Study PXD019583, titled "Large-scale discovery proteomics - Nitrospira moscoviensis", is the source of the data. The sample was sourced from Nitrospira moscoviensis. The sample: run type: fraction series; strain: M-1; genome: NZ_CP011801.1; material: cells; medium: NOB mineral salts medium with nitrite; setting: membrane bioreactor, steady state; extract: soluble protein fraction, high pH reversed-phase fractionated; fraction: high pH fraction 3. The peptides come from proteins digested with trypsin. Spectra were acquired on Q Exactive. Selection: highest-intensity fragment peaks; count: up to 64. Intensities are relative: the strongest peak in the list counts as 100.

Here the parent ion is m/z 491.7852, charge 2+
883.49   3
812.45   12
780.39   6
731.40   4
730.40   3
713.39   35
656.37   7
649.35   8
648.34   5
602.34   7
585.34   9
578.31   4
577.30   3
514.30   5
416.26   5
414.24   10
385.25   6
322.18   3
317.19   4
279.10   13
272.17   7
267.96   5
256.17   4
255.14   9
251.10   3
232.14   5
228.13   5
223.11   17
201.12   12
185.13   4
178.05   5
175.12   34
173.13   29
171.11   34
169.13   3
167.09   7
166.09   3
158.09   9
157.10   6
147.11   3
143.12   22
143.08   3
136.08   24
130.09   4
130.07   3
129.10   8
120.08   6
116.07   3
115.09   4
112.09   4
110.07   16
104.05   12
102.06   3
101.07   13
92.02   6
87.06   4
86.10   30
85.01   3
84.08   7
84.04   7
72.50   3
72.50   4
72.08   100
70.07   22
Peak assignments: {"72.08": "imm V", "713.39": "y7", "171.11": "b2", "175.12": "y1", "86.10": "imm L/I", "143.12": "a2", "70.07": "imm P", "812.45": "y8", "585.34": "y5", "158.09": "y1-NH3", "255.14": "y2-NH3", "129.10": "int. VG-CO", "84.04": "imm E-H2O", "656.37": "y6", "272.17": "y2", "157.10": "int. VG", "385.25": "y3", "514.30": "y4", "228.13": "int. AVG", "115.09": "int. AA-CO", "112.09": "imm R-NH3", "102.06": "imm E", "143.08": "int. AA", "883.49": "y9"}
Putative peptide: VAVGAAELPR
Estimated confidence: confident
Mods: none
Formula: C43H75N13O13
Precursor mass error: -5.0 ppm
Matched intensity: 58%
Backbone bonds with an ion: 9 of 9
Protein's organism: Nitrospira moscoviensis
Order not fixed by the main ion series: none